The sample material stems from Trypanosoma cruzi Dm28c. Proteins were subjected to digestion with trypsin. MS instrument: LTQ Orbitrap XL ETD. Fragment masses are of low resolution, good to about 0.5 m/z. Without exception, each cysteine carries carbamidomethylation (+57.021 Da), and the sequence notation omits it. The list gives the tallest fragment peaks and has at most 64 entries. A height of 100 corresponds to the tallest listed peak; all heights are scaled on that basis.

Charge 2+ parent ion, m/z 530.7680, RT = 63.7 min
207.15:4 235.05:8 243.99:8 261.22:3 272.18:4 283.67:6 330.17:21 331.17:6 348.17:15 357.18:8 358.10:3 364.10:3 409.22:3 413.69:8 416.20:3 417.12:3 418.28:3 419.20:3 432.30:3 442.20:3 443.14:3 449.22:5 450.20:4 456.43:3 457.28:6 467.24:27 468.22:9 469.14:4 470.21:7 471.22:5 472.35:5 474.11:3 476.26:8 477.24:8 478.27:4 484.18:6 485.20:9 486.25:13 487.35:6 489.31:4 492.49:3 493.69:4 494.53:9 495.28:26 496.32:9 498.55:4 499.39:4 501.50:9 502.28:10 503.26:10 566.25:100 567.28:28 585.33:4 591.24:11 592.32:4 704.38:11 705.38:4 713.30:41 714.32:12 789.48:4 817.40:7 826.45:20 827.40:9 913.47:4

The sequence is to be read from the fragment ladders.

The precursor's neutral mass is 1059.521 Da, given m/z 530.7680 and charge 2+.

y-ion series, C-terminus onward, starting at 19.018 (water plus a proton):
y ion 566.25: +547.23 = residues not identified by this step
y ion 713.30: +147.05 = F
y ion 826.45: +113.15 = L/I
y ion 913.47: +87.02 = S
Difference between MH+ and the last y ion: 147.06 = F

b series read N-terminus first; origin at a proton (1.007):
b2 235.05: +234.04 = a gap that fits A + Y, or F + S, or H + P, or M(+15.99) + S (order open)
b3 348.17: +113.12 = L/I
b4 495.28: +147.11 = F
b5 592.32: +97.04 = P
Last b ion to MH+ minus water: 450.20 = residues not identified by this step

These steps get as far as FSLFP{450.20}, leaving the gaps open. L is written for L/I.

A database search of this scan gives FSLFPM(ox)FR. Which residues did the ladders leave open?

450.20 = M(ox)FR (calculated 450.205)
The peptide's calculated mass is 1059.521 Da.

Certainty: 0.99
What each peak is: 207.15 (a2), 235.05 (b2), 283.67 (y4++), 330.17 (b3-H2O), 348.17 (b3), 357.18 (y5++), 413.69 (y6++), 467.24 (a4), 477.24 (b4-H2O), 495.28 (b4), 496.32 (b4 iso1), 566.25 (y4), 567.28 (y4 iso1), 592.32 (b5), 713.30 (y5), 714.32 (y5 iso1), 826.45 (y6), 827.40 (y6 iso1), 913.47 (y7)